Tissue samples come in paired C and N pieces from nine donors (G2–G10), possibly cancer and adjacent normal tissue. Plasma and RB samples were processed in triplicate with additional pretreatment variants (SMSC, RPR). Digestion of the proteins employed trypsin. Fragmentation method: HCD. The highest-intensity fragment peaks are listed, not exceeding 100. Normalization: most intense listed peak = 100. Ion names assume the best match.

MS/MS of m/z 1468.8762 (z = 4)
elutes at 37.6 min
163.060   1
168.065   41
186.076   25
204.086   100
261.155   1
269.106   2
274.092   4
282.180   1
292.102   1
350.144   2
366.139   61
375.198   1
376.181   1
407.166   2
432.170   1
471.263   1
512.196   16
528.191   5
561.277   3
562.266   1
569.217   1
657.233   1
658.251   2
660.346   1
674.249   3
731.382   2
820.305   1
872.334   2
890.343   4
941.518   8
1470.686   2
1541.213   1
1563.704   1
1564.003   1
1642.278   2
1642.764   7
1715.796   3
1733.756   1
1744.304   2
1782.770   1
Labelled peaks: nothing assigned
ID: unassigned